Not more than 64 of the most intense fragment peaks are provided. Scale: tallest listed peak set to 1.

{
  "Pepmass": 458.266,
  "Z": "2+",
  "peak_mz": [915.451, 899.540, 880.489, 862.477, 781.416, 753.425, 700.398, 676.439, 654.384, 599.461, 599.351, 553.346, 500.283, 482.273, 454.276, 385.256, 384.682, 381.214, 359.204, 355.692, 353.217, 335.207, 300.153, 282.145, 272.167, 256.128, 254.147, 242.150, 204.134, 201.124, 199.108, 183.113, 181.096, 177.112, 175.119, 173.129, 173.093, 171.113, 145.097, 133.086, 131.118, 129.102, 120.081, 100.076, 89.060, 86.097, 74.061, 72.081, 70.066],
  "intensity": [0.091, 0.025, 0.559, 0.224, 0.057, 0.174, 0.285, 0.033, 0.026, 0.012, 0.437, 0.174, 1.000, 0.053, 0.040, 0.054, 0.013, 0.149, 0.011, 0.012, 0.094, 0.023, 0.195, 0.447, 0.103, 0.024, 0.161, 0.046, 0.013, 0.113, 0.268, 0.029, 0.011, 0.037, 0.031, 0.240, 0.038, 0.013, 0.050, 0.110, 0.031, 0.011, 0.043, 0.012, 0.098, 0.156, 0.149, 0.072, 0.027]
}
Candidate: SKTVS(fo)LPR [highly likely, 90%]
Mods: formylation on S5
Formula: C39H70N12O13
Monoisotopic mass: 914.5185 Da
Intensity explained: 51%
Backbone bonds with an ion: 5 of 7
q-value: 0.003
Peaks accounted for: 70.066 [immonium P], 72.081 [immonium V], 74.061 [immonium T], 86.097 [immonium L/I], 173.129 [int. TV-CO], 175.119 [y1], 183.113 [int. TV-H2O], 199.108 [b2-NH3], 201.124 [int. TV], 300.153 [b3-NH3], 385.256 [y3], 482.273 [y4-H2O], 500.283 [y4], 599.351 [y5], 700.398 [y6]

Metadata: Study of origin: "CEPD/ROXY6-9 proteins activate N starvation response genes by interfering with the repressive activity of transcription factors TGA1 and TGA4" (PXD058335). The sample analysed here came from Arabidopsis thaliana. Experimental condition: strain: Col-0; material: root; treatment: biotin 150 µM, 1 h; extract: streptavidin pull-down of biotinylated proteins. Protein cleavage by trypsin. MS used: Q Exactive HF. The software merged each recognised isotope cluster into one peak at charge 1.